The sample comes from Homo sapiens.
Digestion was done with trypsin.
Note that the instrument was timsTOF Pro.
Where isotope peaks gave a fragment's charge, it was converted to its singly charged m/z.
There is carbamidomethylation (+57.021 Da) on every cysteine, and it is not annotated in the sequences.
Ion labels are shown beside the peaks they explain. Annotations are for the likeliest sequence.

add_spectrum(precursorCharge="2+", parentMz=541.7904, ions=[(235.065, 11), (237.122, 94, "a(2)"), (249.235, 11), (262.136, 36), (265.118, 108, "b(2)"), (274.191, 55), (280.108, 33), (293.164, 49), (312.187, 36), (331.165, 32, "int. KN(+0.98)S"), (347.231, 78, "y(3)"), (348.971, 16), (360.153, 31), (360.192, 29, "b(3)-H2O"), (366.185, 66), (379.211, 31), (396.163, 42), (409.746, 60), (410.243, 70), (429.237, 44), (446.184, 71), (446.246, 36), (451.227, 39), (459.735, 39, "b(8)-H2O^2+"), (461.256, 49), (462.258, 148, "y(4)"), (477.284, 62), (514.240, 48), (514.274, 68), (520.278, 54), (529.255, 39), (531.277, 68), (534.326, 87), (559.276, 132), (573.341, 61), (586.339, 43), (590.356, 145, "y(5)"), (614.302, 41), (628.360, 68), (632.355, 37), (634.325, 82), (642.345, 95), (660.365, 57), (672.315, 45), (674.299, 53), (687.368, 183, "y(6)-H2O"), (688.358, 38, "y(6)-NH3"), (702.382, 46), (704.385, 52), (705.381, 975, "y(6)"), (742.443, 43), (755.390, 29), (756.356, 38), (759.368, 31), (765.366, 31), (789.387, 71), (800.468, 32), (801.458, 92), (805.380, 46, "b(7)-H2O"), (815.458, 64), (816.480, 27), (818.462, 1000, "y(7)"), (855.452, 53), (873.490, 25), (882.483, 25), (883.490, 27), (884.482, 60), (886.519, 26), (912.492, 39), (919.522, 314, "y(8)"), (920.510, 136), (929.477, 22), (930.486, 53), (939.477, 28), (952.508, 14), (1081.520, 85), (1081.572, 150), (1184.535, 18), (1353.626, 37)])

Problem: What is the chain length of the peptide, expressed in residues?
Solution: It has 9 residues.

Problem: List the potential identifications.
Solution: YTLN(+0.98)KN(+0.98)SLK
Confidence: confident, 99%
Could also be: none

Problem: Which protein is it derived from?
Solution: Apolipoprotein B-100 (APOB, P04114), residues 1287 to 1295.